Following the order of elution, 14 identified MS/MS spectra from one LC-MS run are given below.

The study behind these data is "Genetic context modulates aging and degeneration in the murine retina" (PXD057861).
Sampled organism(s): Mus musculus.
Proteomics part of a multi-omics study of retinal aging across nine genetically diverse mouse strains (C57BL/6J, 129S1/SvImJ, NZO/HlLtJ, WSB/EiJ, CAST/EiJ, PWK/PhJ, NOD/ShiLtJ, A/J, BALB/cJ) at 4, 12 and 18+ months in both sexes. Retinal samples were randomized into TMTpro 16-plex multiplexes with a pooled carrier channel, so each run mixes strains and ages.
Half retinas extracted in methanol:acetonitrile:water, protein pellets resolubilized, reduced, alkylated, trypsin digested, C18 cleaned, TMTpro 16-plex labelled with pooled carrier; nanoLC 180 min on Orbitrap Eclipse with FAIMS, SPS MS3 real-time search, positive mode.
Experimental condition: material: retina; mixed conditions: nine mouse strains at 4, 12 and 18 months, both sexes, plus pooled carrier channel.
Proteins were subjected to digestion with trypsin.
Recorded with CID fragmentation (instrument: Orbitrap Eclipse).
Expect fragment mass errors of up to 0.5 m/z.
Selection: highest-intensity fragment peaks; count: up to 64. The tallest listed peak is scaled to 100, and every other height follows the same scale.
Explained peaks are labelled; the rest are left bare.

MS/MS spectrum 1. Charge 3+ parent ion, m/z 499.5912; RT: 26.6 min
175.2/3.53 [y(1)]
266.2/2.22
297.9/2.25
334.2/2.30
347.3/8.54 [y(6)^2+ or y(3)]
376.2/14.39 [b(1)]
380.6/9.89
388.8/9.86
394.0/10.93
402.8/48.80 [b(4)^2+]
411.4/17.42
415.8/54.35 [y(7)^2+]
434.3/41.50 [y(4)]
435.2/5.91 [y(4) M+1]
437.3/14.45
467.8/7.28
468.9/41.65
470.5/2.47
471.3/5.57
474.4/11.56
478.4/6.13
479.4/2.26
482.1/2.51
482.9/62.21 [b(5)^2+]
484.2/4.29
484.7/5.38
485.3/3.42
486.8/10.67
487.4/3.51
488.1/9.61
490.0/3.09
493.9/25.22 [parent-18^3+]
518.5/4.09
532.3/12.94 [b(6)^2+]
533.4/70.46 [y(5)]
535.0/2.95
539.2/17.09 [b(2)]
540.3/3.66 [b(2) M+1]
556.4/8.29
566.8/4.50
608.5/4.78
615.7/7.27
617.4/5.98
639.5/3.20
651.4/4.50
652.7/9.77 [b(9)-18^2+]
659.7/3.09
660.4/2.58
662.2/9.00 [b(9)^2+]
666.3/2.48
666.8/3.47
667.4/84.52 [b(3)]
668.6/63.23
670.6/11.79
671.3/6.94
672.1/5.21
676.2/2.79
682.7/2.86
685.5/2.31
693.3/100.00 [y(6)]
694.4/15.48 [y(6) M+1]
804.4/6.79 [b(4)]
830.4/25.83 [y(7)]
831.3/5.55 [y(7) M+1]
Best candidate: [TMTpro]-AYQHC[Carbamidomethyl]VSTAR
Reliability: confident
Elemental formula: C57[13C]7H102N18[15N]2O19S; Order not shown by the fragments: S7-A9

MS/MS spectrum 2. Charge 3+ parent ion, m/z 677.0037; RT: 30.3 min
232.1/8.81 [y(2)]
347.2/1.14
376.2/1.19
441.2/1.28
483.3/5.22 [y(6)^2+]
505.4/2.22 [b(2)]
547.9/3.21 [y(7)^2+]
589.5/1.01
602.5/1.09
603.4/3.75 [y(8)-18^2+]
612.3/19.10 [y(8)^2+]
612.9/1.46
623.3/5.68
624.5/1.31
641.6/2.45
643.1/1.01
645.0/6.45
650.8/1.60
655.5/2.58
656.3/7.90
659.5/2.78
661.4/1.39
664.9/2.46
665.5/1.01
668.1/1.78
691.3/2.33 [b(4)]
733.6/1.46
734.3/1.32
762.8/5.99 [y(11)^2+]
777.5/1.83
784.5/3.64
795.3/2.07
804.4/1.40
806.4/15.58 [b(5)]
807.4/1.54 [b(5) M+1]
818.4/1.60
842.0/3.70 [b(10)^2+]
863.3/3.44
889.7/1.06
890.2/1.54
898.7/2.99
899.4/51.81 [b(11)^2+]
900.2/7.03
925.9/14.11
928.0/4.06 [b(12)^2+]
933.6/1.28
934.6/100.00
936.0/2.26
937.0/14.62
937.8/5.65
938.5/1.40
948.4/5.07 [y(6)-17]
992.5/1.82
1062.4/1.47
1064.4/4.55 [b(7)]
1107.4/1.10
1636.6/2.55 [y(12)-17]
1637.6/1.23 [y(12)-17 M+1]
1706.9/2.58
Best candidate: [TMTpro]-AEGEDEEGK[TMTpro]EDGR
Reliability: confident
Elemental formula: C70[13C]14H135N19[15N]4O34; Order not shown by the fragments: A1-E2, G3-E4, G8-E10

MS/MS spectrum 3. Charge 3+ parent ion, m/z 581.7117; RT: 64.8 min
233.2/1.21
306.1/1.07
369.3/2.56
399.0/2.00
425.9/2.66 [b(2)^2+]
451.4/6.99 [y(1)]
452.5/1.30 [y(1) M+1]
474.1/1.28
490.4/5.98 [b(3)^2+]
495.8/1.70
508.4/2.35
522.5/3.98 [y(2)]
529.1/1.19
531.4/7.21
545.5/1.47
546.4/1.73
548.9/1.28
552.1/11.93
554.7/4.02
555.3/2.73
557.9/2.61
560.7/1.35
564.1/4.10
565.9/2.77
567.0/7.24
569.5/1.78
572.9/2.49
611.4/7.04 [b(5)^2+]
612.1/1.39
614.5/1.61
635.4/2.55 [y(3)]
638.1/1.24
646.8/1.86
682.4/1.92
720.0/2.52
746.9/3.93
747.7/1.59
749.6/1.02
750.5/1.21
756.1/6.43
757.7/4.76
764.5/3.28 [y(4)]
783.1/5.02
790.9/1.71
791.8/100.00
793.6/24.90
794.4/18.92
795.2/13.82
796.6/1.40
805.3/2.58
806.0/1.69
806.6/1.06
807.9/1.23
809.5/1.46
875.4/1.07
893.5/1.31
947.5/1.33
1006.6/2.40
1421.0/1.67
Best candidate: [TMTpro]-LK[TMTpro]EELAK[TMTpro]
Reliability: fairly confident
Elemental formula: C61[13C]21H142N12[15N]6O21; Order not shown by the fragments: L1-K2

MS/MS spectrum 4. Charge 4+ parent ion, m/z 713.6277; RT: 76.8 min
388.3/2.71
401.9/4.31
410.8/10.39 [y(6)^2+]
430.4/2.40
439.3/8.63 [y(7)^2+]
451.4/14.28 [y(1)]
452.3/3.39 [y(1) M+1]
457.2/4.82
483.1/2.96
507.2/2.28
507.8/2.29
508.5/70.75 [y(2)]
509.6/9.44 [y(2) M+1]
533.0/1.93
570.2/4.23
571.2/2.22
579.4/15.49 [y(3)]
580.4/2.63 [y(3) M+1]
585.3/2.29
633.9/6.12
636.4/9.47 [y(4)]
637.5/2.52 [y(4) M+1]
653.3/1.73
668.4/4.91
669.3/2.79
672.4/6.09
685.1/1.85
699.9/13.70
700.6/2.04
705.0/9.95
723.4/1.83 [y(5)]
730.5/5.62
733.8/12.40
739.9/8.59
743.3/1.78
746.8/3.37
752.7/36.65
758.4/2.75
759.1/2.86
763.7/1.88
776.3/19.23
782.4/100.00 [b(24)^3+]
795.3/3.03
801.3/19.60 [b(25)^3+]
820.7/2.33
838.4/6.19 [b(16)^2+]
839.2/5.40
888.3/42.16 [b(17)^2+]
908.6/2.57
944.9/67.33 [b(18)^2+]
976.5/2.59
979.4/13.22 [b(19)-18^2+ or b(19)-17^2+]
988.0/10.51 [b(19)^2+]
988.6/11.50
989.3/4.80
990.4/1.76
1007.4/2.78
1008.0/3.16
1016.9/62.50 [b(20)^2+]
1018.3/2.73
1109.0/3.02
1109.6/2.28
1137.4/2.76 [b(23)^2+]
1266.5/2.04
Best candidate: [Acetyl]-MEAATHQVGMAGPRPVVLSGPSGAGK[TMTpro]
Reliability: fairly confident
Elemental formula: C116[13C]7H204N34[15N]2O37S2; Order not shown by the fragments: M1-V16

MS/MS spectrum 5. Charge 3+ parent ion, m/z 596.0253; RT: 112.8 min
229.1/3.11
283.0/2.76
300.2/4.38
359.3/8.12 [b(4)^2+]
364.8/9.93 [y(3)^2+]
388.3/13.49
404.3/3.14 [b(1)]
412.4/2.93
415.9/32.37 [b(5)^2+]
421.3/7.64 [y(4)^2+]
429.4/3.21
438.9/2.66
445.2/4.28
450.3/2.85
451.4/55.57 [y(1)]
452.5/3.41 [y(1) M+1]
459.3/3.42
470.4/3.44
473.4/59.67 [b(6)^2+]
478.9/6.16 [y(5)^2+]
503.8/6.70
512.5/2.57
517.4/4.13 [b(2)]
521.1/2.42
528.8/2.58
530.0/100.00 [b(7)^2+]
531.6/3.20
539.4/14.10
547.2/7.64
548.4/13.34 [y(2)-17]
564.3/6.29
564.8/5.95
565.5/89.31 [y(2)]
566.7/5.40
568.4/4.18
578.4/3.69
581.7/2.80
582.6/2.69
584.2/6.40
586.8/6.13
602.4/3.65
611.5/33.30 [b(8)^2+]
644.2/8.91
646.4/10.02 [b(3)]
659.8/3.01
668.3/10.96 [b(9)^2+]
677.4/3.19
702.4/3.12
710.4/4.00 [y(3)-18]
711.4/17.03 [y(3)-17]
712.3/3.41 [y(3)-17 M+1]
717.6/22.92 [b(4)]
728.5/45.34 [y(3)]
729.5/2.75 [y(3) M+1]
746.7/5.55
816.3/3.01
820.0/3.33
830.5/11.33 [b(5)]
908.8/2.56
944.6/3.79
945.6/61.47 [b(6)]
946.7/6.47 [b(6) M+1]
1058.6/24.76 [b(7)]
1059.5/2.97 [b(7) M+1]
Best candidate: [TMTpro]-VLEALDLYNK[TMTpro]
Reliability: confident
Elemental formula: C70[13C]14H138N14[15N]4O23; Order not shown by the fragments: none

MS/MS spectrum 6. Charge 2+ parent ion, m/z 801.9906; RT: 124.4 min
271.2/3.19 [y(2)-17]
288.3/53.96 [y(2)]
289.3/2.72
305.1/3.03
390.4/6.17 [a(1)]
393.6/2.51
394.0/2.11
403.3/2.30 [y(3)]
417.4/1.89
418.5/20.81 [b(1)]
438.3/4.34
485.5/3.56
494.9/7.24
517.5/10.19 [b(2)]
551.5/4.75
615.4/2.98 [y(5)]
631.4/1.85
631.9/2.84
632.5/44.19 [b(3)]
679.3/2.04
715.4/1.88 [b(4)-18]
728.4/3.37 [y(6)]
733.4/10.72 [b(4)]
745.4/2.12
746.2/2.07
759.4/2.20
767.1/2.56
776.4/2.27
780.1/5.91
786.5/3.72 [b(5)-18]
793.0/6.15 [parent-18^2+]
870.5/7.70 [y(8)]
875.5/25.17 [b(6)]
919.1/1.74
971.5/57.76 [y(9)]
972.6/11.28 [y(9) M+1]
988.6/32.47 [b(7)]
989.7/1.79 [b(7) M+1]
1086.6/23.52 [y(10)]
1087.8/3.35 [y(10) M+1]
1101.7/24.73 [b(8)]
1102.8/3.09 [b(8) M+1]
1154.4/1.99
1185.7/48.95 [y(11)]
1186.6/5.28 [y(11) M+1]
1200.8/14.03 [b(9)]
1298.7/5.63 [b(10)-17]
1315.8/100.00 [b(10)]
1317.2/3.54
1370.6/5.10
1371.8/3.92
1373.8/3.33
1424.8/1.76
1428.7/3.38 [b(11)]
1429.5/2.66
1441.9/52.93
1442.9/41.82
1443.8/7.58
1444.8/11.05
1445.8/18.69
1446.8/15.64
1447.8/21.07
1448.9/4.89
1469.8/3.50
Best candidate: [TMTpro]-LVDTAALIVDLR
Reliability: confident
Elemental formula: C66[13C]7H128N16[15N]2O21; Order not shown by the fragments: none

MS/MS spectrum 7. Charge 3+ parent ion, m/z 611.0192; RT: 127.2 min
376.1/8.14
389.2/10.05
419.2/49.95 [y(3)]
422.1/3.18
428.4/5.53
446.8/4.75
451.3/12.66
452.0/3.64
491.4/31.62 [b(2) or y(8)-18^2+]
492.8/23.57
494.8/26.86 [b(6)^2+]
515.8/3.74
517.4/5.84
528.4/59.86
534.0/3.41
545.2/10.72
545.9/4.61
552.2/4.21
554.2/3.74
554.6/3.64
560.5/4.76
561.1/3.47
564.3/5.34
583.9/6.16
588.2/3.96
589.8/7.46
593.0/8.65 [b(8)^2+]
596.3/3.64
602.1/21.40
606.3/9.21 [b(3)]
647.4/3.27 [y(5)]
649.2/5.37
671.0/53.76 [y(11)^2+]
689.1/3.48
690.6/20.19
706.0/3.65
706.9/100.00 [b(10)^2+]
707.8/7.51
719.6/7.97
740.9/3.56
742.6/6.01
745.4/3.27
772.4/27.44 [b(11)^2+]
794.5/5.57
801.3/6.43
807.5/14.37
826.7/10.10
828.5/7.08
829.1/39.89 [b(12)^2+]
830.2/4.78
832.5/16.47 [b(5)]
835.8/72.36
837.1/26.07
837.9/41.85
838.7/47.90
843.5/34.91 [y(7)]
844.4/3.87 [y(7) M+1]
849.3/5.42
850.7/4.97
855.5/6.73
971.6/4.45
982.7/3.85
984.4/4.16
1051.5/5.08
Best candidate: [TMTpro]-ADDLLRPVLDMLR
Reliability: confident
Elemental formula: C74[13C]7H140N20[15N]2O23S; Order not shown by the fragments: A1-D2, P7-V8, L9-D10

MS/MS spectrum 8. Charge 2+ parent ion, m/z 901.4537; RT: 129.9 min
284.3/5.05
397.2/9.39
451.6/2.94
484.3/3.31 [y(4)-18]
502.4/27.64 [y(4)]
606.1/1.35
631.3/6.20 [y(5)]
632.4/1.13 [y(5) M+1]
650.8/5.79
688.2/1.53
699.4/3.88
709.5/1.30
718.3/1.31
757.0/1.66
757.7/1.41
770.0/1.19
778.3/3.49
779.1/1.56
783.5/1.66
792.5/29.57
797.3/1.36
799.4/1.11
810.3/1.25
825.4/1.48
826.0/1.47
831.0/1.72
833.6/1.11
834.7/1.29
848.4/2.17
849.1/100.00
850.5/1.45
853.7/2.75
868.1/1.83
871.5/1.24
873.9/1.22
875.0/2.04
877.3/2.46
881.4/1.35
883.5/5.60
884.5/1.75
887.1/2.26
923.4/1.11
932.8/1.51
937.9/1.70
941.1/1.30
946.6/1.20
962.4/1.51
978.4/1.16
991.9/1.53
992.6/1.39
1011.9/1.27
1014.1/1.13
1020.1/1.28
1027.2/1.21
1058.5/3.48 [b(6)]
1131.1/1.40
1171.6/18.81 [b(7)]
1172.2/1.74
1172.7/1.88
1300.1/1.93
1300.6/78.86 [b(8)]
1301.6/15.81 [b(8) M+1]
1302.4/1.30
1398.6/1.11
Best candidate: [TMTpro]-TLYDTC[Carbamidomethyl]IEPWLS
Reliability: fairly confident
Elemental formula: C76[13C]7H125N15[15N]2O25S; Order not shown by the fragments: T1-C6, P9-S12

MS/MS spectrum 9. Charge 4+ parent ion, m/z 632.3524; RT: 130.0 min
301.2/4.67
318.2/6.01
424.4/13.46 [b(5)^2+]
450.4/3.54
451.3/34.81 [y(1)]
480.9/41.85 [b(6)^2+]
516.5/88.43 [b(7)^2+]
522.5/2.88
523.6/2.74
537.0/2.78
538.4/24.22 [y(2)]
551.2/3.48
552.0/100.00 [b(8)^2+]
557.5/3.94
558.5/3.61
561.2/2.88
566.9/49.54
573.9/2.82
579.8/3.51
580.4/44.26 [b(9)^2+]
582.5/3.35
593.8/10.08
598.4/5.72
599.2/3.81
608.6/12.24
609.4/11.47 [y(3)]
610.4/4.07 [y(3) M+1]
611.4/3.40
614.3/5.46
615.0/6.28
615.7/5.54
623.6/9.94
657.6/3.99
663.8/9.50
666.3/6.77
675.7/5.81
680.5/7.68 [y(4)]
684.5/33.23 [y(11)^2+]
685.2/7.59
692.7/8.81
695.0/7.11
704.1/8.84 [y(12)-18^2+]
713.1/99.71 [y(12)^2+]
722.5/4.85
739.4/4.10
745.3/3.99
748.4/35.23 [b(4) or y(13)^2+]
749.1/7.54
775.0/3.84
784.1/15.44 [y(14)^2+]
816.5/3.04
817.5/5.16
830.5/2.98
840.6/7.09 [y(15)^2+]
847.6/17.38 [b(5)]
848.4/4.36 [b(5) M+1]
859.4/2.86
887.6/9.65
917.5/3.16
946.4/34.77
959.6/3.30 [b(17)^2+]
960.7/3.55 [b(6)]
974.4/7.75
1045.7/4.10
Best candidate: [TMTpro]-WADAVIAAGGDGTMLLAASK[TMTpro]
Reliability: confident
Elemental formula: C100[13C]14H186N24[15N]4O33S; Order not shown by the fragments: W1-V5, G10-L16

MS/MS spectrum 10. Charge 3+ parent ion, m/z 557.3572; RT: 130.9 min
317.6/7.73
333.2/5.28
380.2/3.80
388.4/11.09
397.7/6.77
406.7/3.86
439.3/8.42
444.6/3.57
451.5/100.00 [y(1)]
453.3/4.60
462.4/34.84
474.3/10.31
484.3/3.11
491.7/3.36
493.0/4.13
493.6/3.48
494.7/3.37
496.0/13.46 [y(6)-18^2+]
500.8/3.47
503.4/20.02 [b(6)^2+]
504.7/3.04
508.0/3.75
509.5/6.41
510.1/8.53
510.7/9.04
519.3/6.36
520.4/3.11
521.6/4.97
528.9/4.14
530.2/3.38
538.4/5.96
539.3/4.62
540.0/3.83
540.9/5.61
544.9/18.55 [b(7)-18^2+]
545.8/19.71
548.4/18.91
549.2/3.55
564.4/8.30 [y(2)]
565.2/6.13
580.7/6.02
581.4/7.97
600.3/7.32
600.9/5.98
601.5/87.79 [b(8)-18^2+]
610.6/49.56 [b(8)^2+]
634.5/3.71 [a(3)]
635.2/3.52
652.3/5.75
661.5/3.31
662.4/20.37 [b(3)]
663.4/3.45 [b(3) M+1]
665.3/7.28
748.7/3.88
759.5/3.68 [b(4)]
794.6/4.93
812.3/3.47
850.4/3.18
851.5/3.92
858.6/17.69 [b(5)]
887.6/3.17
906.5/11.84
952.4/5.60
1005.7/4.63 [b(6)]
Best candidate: [TMTpro]-MLLPVFTLK[TMTpro]
Reliability: confident
Elemental formula: C68[13C]14H138N12[15N]4O17S; Order not shown by the fragments: M1-L3

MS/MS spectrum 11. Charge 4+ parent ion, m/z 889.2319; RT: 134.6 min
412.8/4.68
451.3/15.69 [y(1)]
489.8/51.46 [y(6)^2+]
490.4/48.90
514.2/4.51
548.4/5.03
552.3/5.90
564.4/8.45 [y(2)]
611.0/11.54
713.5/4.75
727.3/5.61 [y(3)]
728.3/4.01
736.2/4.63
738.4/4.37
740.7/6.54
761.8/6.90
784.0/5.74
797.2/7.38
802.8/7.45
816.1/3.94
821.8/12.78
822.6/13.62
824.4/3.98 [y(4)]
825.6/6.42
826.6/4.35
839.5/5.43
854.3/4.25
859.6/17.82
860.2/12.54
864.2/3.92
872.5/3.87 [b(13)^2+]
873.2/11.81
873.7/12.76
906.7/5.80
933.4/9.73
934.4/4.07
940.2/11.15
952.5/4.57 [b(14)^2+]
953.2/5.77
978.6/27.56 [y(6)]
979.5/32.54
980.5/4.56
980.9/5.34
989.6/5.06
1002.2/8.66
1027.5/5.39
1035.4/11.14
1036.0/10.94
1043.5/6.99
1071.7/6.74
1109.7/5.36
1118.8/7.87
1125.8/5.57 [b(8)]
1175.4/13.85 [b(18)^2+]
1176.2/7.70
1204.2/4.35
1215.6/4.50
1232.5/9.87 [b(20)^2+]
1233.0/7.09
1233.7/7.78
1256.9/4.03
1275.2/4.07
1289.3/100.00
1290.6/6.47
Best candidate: [TMTpro]-QVQGPVLVEDTC[Carbamidomethyl]LC[Carbamidomethyl]FNALGGLPGPYIK[TMTpro]
Reliability: fairly confident
Elemental formula: C148[13C]14H259N35[15N]4O45S2; Order not shown by the fragments: Q1-V8, E9-L13, F15-L18, P22-G23

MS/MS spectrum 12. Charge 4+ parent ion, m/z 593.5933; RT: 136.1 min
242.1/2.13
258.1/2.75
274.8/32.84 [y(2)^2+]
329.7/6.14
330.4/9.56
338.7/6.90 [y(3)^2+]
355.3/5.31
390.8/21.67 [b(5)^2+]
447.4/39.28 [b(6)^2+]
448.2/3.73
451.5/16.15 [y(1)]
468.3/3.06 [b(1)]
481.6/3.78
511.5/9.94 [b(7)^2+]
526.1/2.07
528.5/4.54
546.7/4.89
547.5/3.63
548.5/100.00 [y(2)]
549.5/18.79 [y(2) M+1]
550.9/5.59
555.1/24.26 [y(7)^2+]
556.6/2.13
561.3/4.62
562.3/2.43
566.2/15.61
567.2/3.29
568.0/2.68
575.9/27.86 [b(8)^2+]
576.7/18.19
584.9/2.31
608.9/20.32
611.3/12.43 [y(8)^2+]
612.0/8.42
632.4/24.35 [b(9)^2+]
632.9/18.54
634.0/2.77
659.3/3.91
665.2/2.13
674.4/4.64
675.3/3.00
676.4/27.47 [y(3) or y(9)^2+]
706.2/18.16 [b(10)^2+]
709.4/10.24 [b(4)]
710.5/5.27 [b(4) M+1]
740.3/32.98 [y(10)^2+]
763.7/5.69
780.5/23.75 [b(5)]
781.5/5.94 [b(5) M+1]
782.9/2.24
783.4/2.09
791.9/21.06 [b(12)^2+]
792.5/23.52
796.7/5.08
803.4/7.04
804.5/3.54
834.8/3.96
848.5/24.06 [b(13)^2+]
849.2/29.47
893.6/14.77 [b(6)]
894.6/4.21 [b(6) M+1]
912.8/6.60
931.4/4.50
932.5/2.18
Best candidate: [TMTpro]-YGALALQEIFDGIQPK[TMTpro]
Reliability: confident
Elemental formula: C98[13C]14H177N21[15N]4O30; Order not shown by the fragments: G2-L4, D11-G12

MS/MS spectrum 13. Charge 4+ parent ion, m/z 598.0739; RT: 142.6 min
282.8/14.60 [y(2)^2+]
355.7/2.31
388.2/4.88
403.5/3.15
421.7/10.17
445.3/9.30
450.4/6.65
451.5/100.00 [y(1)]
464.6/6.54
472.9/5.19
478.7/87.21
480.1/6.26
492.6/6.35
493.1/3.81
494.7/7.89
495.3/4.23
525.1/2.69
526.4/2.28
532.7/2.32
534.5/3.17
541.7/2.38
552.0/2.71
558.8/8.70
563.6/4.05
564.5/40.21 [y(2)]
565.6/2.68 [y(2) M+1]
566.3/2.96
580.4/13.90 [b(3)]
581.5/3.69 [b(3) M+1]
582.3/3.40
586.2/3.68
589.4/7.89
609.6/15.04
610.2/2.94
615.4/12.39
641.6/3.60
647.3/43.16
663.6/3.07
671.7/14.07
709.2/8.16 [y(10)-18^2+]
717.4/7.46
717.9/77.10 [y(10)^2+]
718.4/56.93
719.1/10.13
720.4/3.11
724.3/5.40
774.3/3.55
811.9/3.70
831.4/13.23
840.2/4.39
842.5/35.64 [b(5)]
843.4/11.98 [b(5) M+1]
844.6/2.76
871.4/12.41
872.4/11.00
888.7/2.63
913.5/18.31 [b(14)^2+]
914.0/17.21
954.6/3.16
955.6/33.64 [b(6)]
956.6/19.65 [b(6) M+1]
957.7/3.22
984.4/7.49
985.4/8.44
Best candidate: [TMTpro]-GFAFDIPGFYDSGFLK[TMTpro]
Reliability: fairly confident
Elemental formula: C104[13C]14H167N19[15N]4O29; Order not shown by the fragments: G1-A3, F4-D5, P7-F14

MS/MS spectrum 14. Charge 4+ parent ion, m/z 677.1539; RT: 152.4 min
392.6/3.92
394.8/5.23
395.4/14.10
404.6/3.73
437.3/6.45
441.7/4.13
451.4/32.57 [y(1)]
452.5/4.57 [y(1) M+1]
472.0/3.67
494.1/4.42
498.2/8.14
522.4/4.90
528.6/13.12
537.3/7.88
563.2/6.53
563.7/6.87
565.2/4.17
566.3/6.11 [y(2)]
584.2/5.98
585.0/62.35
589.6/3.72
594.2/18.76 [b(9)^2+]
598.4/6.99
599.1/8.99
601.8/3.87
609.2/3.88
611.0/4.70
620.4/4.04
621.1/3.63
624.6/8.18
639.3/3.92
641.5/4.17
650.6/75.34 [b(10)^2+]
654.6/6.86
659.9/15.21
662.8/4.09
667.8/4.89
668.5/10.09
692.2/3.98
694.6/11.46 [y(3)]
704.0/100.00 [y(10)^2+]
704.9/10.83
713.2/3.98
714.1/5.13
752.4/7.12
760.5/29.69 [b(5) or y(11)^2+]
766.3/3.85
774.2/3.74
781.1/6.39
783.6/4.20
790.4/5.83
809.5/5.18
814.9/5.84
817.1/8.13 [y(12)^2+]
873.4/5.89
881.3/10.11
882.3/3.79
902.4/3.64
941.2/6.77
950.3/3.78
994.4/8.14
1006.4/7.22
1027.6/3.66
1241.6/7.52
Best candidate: [TMTpro]-LSALALLSLLPSDNSVIQDK[TMTpro]
Reliability: fairly confident
Elemental formula: C109[13C]14H211N25[15N]4O37; Order not shown by the fragments: L1-S8, P11-I17